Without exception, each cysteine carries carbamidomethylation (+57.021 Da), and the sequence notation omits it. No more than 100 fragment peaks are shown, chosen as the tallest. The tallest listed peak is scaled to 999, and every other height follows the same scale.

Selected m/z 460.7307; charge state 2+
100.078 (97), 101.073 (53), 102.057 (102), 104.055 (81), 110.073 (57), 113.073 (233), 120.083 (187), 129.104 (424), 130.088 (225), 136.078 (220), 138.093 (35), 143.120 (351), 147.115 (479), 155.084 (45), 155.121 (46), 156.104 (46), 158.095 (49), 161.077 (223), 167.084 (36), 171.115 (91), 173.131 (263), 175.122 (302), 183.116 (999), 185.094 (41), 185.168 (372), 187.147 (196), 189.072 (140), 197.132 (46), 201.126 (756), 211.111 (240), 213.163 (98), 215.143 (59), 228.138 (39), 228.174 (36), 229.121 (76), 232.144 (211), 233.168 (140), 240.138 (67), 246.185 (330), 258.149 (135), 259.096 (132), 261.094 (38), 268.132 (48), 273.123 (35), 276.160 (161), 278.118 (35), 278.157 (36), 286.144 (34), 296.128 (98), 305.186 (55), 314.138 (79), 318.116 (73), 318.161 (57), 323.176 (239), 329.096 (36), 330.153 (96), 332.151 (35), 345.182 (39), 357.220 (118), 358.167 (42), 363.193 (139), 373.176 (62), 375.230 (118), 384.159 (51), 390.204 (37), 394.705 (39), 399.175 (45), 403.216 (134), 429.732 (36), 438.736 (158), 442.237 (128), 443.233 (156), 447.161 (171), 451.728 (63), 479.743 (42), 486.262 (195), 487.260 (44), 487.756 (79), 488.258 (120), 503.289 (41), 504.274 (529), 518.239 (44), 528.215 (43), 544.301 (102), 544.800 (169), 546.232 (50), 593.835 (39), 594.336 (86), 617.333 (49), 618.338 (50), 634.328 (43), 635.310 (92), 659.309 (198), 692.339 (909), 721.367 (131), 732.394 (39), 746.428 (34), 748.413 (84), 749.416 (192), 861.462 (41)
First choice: EVGMEEVK (confident, 99%)
Elemental formula: C38H65N9O15S | Calculated mass: 919.4321 Da | Error: +16.0 ppm | Cleavages seen: 6 of 7 | From protein: U32 family peptidase (MX635_02365, A0AAW8RAI0) | Position in protein: 147-154 | Observed mass: 919.447 Da
What each peak is: y1 +K (147.115), y2 +V (246.185), y3 +E (375.230), y4 +E (504.274), y5 +M (635.310), y5++ (318.161), y6 +G (692.339), b2 +EV (229.121), b3 +G (286.144), b5 +ME (546.232), y1-H2O (129.104), y1-NH3 (130.088), y2-H2O (228.174), y3-H2O (357.220), y4-H2O (486.262), b2-H2O (211.111), b3-H2O (268.132), b4-H2O (399.175), b5-H2O (528.215), a1 (102.057), a2 (201.126), a3 (258.149), a5 (518.239), parent-H2O++ (451.728), int(GME) (318.116), int(EEV) (358.167), int(GMEE) (447.161), Imm-M (104.055)
Apparently also in the isolation window: TVSMINEK (2+, m/z 461.25): y2 (276.160), y3 (390.204), y4 (503.289), y5 (634.328), y6 (721.367)

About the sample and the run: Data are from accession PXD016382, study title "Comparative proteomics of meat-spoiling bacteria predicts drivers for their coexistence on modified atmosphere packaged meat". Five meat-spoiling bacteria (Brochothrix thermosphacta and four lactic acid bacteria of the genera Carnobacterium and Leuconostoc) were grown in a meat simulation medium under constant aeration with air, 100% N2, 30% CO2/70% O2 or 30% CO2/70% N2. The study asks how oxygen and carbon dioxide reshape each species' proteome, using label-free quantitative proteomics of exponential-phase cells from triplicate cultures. The sample: material: bacterial cells; medium: meat simulation medium; time: exponential growth phase. The sample was digested using trypsin. MS instrument: Q Exactive HF-X | fragmentation: HCD.